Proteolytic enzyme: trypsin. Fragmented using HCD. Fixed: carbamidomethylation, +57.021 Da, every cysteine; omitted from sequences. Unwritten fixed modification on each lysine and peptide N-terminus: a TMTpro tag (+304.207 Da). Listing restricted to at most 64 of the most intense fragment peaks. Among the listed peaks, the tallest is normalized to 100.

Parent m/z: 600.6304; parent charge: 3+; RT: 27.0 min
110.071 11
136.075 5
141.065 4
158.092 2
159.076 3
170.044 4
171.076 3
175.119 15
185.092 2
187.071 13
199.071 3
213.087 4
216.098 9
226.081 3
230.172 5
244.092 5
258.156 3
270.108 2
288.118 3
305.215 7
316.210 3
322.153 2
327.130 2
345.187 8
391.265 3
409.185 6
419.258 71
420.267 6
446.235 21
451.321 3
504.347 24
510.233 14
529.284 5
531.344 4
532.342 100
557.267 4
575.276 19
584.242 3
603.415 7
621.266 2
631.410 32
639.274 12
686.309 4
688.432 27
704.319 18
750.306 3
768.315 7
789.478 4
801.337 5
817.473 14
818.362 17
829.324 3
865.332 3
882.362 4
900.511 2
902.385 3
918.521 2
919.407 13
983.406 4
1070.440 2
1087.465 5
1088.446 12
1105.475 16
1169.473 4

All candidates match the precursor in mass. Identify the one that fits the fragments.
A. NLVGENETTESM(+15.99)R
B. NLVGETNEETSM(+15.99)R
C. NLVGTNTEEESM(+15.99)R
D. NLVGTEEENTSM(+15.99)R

NLVGETNEETSM(+15.99)R, option B. Matching the b and y ions to the spectrum gives 11 for A, 15 for B, 9 for C and 12 for D.

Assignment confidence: almost certain
Annotation: 158.092 -> y1-17, 159.076 -> GE-28 internal, 175.119 -> y1, 187.071 -> GE internal, 216.098 -> TN internal, 226.081 -> NE-18 internal, 244.092 -> NE internal, 258.156 -> y2-64, 270.108 -> GET-18 internal, 288.118 -> GET internal, 305.215 -> intact tag, 322.153 -> y2, 345.187 -> y3-64, 391.265 -> a1, 409.185 -> y3, 419.258 -> b1, 446.235 -> y4-64, 504.347 -> a2, 510.233 -> y4, 532.342 -> b2, 575.276 -> y5-64, 603.415 -> a3, 621.266 -> y5-18, 631.410 -> b3, 639.274 -> y5, 688.432 -> b4, 704.319 -> y6-64, 750.306 -> y6-18, 768.315 -> y6, 789.478 -> a5, 817.473 -> b5, 818.362 -> y7-64, 865.332 -> y7-17, 882.362 -> y7, 900.511 -> b6-18, 918.521 -> b6, 919.407 -> y8-64, 983.406 -> y8, 1105.475 -> y10-64, 1169.473 -> y10